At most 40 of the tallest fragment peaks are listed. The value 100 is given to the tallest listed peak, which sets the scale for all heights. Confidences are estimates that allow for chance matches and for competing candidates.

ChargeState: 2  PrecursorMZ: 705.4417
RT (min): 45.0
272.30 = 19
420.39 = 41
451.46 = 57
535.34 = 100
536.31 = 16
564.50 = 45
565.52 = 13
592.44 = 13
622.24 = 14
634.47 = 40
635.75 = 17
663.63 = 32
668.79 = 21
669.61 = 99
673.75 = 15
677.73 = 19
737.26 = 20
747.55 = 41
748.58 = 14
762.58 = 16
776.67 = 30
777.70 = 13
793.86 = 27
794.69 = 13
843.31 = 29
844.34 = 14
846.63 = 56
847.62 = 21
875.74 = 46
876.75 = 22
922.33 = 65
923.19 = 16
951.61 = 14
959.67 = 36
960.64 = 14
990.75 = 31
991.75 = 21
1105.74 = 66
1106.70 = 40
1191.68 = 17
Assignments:
ion	m/z
b1	420.39
y1	451.46
b2	535.34
b2 iso1	536.31
y2	564.50
y2 iso1	565.52
b3	634.47
y3	663.63
b4	747.55
b4 iso1	748.58
y4	776.67
y4 iso1	777.70
b5	846.63
b5 iso1	847.62
y5	875.74
y5 iso1	876.75
b6	959.67
b6 iso1	960.64
y6	990.75
y6 iso1	991.75
Sequence: (itraq8)-DDVLVIK(itraq8) (prob. 99%)
Mods: an iTRAQ 8-plex tag on the N-terminus and an iTRAQ 8-plex tag on K7
Monoisotopic mass: 1408.8751 Da
Intensity explained: 55%
Cleavages seen: 6 of 6
Protein match: Translation initiation factor IF-2, mitochondrial (Mtif2, A0ABZ3NN93)
Location: 684-690
Observed mass: 1408.869 Da
Order not shown by the fragments: none

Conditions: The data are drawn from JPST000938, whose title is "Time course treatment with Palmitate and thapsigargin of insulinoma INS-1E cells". Sample: Rattus rattus. Experimental condition: material: INS-1E insulinoma cells; strain: INS-1E. For digestion, trypsin was used. For these measurements the instrument was LTQ Orbitrap Velos and fragmentation was done by CID. Fragment m/z values are accurate only to about 0.5.